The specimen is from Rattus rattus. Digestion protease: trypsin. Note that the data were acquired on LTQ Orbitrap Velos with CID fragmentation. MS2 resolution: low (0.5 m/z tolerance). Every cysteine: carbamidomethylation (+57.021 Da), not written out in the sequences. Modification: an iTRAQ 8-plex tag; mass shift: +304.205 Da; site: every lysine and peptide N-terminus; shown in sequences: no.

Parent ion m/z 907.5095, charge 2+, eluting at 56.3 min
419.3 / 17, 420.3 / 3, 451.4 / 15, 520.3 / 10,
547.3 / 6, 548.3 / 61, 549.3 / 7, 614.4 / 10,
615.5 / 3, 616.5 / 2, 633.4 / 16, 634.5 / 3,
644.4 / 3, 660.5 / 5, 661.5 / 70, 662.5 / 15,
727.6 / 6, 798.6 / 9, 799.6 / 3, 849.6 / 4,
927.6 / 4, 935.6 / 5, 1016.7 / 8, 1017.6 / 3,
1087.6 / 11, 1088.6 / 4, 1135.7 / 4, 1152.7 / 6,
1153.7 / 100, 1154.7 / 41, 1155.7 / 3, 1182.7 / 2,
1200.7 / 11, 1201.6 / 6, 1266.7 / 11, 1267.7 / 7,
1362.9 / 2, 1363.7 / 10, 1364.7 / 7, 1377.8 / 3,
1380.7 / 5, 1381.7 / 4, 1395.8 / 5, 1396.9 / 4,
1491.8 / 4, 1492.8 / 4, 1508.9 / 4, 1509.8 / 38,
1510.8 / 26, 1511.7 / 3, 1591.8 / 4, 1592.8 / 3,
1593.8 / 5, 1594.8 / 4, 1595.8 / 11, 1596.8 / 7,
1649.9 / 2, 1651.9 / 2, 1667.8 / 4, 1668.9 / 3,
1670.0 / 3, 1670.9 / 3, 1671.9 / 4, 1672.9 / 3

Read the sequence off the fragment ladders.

Precursor: m/z 907.5095; charge: 2+; neutral mass: 1813.004 Da.

y series (read from the C-terminus; start 19.018, water plus a proton):
y1 451.4: +432.4 = K(+304.21)
y2 614.4: +163.0 = Y
y3 727.6: +113.2 = L/I
y4 798.6: +71.0 = A
y5 927.6: +129.0 = E
y7 1153.7: +226.1 = possibly E + P, or L/I + L/I
y8 1266.7: +113.0 = L/I
y9 1395.8: +129.1 = E
Interval from the last y ion to the full peptide (MH+): 418.2 = N with the terminal +304.21

b series, read from the N-terminus, beginning at a proton (1.007):
b1 419.3: +418.3 = N with the terminal +304.21
b2 548.3: +129.0 = E
b3 661.5: +113.2 = L/I
b 1016.7: +355.2 = a gap, left open
b 1087.6: +70.9 = A
b 1200.7: +113.1 = L/I
b 1363.7: +163.0 = Y
From the last b ion to the whole peptide (MH+, less water): 432.3 = K(+304.21)

Putting the steps together: NEL{226.1}EALYK. This is not a full sequence. Read L as L or I.

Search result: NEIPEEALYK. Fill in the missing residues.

Gap 226.1 -> PE (226.095)
Whole peptide: calculated 1813.008 Da, measured 1813.004.

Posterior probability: 99%
Peak annotations:
1153.7 y7+
661.5 b3+
548.3 b2+
1154.7 y7+ isotope
419.3 b1+
633.4 a3+
451.4 y1+
662.5 b3+ isotope
1200.7 b8+
1266.7 y8+
1087.6 b7+
1363.7 b9+
614.4 y2+
520.3 a2+
798.6 y4+
1016.7 b6+
1267.7 y8+ isotope
1364.7 b9+ isotope
549.3 b2+ isotope
1201.6 b8+ isotope
727.6 y3+
1395.8 y9+
927.6 y5+
1396.9 y9+ isotope
1135.7 y7-H2O+
1088.6 b7+ isotope
799.6 y4+ isotope
644.4 b3-NH3+
1377.8 y9-H2O+
420.3 b1+ isotope
615.5 y2+ isotope
1017.6 b6+ isotope
1182.7 b8-H2O+